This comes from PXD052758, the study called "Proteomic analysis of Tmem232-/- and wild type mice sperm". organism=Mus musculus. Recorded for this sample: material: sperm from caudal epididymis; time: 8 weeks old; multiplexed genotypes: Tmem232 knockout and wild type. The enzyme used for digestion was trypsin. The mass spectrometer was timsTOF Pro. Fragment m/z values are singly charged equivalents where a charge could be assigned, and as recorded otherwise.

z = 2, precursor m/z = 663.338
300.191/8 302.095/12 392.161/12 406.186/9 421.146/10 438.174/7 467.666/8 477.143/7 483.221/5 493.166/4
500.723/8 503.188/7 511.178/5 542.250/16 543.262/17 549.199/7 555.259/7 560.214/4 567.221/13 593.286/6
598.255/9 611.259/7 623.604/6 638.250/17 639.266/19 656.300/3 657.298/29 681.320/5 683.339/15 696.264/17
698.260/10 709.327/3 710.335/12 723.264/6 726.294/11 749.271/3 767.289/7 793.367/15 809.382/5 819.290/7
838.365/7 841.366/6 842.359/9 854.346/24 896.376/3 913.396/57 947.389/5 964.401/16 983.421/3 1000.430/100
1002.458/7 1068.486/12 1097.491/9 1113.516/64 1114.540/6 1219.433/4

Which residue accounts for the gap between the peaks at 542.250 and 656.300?
The step is 114.050; asparagine (N) has residue mass 114.043 and matches it.

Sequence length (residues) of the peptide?
It contains 12 residues.

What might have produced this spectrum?
IVISAGENHEEK
Conf.: 99%

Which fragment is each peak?
VIS internal = 300.191; GENH internal = 438.174; y9^2+ = 500.723; y4 = 542.250; y5-NH3 = 639.266; y5 = 656.300; y7 = 842.359; y8-NH3 = 896.376; y8 = 913.396; y9-NH3 = 983.421; y9 = 1000.430; y10 = 1113.516

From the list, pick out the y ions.
y4, y5, y7, y8, y9 and y10.

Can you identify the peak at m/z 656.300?
For m/z 656.300, the assignment is y5: the last 5 residues (NHEEK), charge 1+.